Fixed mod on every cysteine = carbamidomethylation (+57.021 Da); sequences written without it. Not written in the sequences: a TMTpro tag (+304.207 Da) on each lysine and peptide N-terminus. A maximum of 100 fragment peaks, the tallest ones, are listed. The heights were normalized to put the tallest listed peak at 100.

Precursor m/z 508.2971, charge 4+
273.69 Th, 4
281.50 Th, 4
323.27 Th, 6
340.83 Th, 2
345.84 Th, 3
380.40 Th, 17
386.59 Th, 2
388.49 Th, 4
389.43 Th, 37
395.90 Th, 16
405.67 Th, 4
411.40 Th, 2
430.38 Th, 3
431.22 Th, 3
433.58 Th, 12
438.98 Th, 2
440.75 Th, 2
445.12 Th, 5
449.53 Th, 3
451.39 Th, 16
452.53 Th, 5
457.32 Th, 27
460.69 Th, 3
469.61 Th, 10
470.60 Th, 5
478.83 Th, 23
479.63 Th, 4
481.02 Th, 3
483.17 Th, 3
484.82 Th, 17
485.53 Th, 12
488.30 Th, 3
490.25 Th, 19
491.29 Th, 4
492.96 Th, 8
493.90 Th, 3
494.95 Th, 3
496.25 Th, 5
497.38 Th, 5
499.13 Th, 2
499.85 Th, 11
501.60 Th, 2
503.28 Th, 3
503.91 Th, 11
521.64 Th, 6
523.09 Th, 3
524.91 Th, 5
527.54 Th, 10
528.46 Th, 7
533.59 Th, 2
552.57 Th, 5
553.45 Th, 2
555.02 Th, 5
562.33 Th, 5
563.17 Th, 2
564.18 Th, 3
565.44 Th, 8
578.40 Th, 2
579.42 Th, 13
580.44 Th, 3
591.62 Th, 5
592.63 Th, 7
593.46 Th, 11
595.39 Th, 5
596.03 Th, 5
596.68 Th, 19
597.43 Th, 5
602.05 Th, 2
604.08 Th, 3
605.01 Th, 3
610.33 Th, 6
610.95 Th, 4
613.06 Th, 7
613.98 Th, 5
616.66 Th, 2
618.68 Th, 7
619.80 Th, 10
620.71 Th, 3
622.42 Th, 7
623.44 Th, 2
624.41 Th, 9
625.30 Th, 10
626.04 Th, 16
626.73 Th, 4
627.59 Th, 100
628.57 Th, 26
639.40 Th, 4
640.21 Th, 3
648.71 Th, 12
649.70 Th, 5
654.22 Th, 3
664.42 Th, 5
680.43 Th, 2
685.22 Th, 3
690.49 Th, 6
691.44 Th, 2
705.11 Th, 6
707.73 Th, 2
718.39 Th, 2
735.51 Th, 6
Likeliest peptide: WMLAGRPHPTQK
Estimated confidence: 0.98
Elemental formula: C80[13C]14H150N22[15N]4O21S
Precursor error: +2.6 ppm
Explained intensity: 32%
Cleavages seen: 6 of 11
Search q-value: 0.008
Protein match: Acetyl-CoA carboxylase 1 (ACACA, Q13085)
Position in protein: 1936-1947
Peak annotations: y4++ at 389.43 | y1 at 451.39 | y1 M+1 at 452.53 | b10+++ at 484.82 | prec-H2O++++ at 503.91 | b11+++ at 527.54 | y2 at 579.42 | y2 M+1 at 580.44 | b2 at 622.42 | b2 M+1 at 623.44 | b8++ at 627.59 | y9++ at 648.71 | y3 at 680.43 | b3 at 735.51

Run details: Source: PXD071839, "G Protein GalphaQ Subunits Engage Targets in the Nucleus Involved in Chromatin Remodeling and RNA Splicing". Sample from Homo sapiens. Proximity labeling screen to identify signaling partners of the G protein alpha subunit Galphaq in HEK293A cells using TurboID fused to wild-type or constitutively active (Q209L) Galphaq, with a plasma membrane-targeted TurboID-CaaX as a non-specific control, each in triplicate. Biotinylated proteins were captured by streptavidin and quantified by TMT10plex multiplexed LC-MS/MS. Conditions of this sample: strain: HEK293A; material: cells; extract: streptavidin pulldown of biotinylated proteins; multiplexed conditions: Galphaq(Q209L)-TurboID, Galphaq(wild type)-TurboID, TurboID-CaaX control. Protease used: trypsin. The spectra come from Orbitrap Fusion, and fragmentation was by CID. Fragment m/z values are accurate only to about 0.5.